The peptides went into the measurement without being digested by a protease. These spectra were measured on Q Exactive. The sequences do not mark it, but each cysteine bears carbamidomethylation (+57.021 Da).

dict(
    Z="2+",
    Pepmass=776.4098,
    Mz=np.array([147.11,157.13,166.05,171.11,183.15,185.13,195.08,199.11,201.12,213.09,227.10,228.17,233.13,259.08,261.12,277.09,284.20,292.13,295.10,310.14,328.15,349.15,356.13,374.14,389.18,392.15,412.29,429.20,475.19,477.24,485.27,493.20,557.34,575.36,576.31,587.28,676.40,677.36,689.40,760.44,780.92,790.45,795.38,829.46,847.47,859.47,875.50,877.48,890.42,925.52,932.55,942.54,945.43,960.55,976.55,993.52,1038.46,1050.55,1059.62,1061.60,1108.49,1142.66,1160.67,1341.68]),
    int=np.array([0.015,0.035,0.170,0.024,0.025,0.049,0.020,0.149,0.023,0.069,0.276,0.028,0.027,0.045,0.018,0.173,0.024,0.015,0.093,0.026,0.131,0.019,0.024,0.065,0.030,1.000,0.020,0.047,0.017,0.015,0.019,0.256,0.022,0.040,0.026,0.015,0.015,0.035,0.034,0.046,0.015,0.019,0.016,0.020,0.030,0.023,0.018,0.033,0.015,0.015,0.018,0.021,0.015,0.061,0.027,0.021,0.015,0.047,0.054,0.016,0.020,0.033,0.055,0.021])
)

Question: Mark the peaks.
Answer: y(1) +M(ox) = 166.05, y(2) +E = 295.10, y(3) +P = 392.15, y(4) +T = 493.20, b(2) +AI = 185.13, b(3) +V = 284.20, b(4) +K = 412.29, b(5) +Y = 575.36, b(6) +N = 689.40, b(7) +A = 760.44, b(8) +S = 847.47, b(9) +L = 960.55, b(10) +V = 1059.62, b(11) +T = 1160.67, y(2)-H2O = 277.09, y(3)-CH4SO = 328.15, y(3)-H2O = 374.14, y(4)-CH4SO = 429.20, y(4)-H2O = 475.19, b(5)-H2O = 557.34, b(8)-H2O = 829.46, b(9)-H2O = 942.54, b(11)-H2O = 1142.66, a(2) = 157.13, a(9) = 932.55, internal TP-CO = 171.11, internal TP = 199.11, internal SL = 201.12, internal PE = 227.10, internal VK = 228.17, internal YNA = 349.15, internal KYNA = 477.24

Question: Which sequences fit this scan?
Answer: AIVKYNASLVTPEM(ox)
Reliability: 99%

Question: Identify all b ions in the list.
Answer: b2, b3, b4, b5, b6, b7, b8, b9, b10 and b11.

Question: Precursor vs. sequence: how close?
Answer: +2.3 ppm, based on a calculated m/z of 776.4080.